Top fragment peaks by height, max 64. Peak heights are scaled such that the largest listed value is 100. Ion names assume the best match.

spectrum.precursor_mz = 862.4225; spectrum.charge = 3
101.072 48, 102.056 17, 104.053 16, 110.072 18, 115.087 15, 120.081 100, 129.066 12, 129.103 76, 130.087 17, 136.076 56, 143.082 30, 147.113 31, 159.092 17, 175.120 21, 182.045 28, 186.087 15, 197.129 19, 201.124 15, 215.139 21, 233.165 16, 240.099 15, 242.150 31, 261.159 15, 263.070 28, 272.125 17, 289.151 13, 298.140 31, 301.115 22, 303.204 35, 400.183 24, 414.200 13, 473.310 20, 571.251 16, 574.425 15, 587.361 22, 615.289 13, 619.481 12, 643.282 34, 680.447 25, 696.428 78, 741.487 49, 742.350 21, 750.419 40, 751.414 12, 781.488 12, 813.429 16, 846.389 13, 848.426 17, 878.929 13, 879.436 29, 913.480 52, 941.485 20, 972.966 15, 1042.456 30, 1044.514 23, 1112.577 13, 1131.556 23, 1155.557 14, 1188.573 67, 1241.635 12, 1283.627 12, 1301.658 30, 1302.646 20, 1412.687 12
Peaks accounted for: immonium Q 101.072, immonium E 102.056, immonium M 104.053, a(2) 115.087, y(1)-H2O 129.103, y(1)-NH3 130.087, immonium Y 136.076, b(2) 143.082, y(1) 147.113, immonium W 159.092, int(QG) 186.087, int(QL) 242.150, b(3) 272.125, int(DGQ) 301.115, y(3) 303.204, b(4) 400.183, int(DGQL) 414.200, y(5) 473.310, y(6) 587.361, a(6) 615.289, b(6) 643.282, b(7) 742.350, y(7) 750.419, y(8) 913.480, b(10) 1042.456, y(9) 1044.514, y(10) 1131.556, b(11) 1155.557, y(11) 1188.573, y(12) 1301.658, y(13)-NH3 1412.687
Peptide call: AAEQGWVDGQLQLGSMYYNGIGVK picked at isotope +1 - 90%
PTMs: none
Elemental formula: C115H174N30O36S
Calculated monoisotopic mass: 2583.2428 Da
Intensity explained: 54%
Source protein: Protein sel-1 homolog 1 (SEL1L, Q9UBV2)
Location: 477-500
Species: Homo sapiens
Precursor neutral mass: 2584.246 Da (M+1 peak)
Residues the ladder does not order: G5-W6, D8-Q10, G20-I21, G22-V23

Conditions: The sample comes from Homo sapiens. Sample conditions: material: liver tissue; method: LC-MS/MS, Q Exactive HF. Cleaved with trypsin. Fragmentation = HCD.